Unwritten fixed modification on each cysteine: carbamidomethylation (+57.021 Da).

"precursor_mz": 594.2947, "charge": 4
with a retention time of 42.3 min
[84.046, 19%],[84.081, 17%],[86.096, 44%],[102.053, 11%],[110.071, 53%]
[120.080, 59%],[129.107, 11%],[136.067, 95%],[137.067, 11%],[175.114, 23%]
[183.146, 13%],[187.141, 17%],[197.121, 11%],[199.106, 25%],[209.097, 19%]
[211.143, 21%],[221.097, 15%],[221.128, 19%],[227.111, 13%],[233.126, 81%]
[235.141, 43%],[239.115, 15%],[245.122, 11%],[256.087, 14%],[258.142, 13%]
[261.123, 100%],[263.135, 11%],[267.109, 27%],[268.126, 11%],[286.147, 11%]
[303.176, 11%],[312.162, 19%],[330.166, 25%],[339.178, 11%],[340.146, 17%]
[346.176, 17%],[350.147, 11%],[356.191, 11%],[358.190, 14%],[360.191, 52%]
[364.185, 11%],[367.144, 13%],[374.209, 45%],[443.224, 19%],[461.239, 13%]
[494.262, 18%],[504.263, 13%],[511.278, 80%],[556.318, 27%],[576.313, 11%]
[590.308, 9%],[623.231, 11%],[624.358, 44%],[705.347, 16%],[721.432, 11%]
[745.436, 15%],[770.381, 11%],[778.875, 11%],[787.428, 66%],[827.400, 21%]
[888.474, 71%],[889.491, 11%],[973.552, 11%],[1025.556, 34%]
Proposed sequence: LPYVTFPEGSEEHTYLHAQR - 99%
Modified residues: none
Molecular formula: C108H156N28O33
Theoretical neutral mass: 2373.1390 Da
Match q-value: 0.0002
Measured neutral mass: 2373.150 Da
Peaks accounted for: 175.114 [y1]; 303.176 [y2]; 511.278 [y4]; 624.358 [y5]; 787.428 [y6]; 263.135 [y6³⁺]; 888.474 [y7]; 1025.556 [y8]; 778.875 [y13²⁺]; 827.400 [y14²⁺]; 211.143 [b2]; 374.209 [b3]; 286.147 [y2-NH3]; 494.262 [y4-NH3]; 770.381 [y6-NH3]; 504.263 [y8-H2O²⁺]; 705.347 [y12-H2O²⁺]; 356.191 [b3-H2O]; 556.318 [b5-H2O]; 183.146 [a2]; 233.126 [internal PY-CO]; 239.115 [internal HT]; 261.123 [internal PY]; 267.109 [internal EH]; 346.176 [internal TFP]; 360.191 [internal PYV]; 364.185 [internal YVT]; 461.239 [internal PYVT]; 84.046 [E-H2O immonium]; 86.096 [L/I immonium]; 102.053 [E immonium]; 110.071 [H immonium]; 120.080 [F immonium]; 889.491 [y7+i]

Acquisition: Phosphoproteomic-style LC-MS/MS runs of what is probably Klebsiella pneumoniae, with peptides enriched by hydroxy acid-modified metal oxide chromatography (HAMMOC). Runs include enriched samples, a precipitate fraction and a magA-labelled sample set, each in duplicate. Protein cleavage by trypsin.